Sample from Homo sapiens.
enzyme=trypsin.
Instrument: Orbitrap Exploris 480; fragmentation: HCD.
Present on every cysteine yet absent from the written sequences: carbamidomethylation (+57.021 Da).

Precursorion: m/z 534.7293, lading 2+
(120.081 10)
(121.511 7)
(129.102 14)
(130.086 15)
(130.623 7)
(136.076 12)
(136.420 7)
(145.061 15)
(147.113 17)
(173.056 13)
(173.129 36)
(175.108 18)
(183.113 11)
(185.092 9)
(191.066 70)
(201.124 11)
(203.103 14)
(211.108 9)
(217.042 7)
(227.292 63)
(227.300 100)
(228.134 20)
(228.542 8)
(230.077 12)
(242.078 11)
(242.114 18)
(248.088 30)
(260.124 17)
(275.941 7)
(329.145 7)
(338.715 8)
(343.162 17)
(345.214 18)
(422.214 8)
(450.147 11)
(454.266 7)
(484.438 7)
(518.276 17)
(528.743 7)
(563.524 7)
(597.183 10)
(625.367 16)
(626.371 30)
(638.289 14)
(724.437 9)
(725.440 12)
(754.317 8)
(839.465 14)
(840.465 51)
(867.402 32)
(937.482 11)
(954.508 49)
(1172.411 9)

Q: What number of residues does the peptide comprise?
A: The peptide is 11 residues long.

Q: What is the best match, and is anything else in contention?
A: TTGIVM[+15.9949]DSGDG, probability 99%

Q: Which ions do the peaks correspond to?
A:
  173.056 y2-H2O
  175.108 a2
  185.092 b2-H2O
  191.066 y2
  203.103 b2
  230.077 y3-H2O
  242.114 b3-H2O
  248.088 y3
  260.124 b3
  450.147 y5
  454.266 b5-H2O
  597.183 y6

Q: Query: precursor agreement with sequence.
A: Computed m/z 534.7293, giving -0.1 ppm error.

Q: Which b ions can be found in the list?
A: b2 and b3.

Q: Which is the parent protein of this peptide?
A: Actin, cytoplasmic 2 (ACTG1, P63261), residues 148 to 158 (not unique: other genes encoding it, 7).